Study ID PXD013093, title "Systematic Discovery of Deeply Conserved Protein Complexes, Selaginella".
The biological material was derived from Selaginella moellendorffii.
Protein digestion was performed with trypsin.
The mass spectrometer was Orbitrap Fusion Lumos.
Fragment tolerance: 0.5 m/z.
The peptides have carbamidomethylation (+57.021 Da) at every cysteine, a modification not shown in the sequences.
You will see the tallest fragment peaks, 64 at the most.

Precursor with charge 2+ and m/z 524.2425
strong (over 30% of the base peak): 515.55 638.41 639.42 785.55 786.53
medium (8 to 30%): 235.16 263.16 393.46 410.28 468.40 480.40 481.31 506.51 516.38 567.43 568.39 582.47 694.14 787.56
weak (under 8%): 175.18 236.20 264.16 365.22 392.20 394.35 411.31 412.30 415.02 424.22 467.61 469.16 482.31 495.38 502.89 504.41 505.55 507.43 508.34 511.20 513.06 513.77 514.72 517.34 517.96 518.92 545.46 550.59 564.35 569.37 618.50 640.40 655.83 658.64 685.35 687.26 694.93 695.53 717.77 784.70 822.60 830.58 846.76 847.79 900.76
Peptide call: DFFASFDAK
Probability correct: 0.99
Other candidates: none found
Mods: none
Precursor error: -0.4 ppm
Explained intensity: 53%
Bonds covered: 5 of 8
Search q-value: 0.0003
Neutral mass: 1046.470 Da
Order not fixed by the main ion series: D1-F2, F6-D7, A8-K9
Fragment annotation: a2 (235.16), b2 (263.16), b3-H2O (392.20), y7 2+ (393.46), b3 (410.28), b3 isotope (411.31), y4 (480.40), b4 (481.31), b4 isotope (482.31), precursor-H2O 2+ (515.55), y5 (567.43), b5 (568.39), b5 isotope (569.37), y6 (638.41), y7 (785.55), b7 (830.58)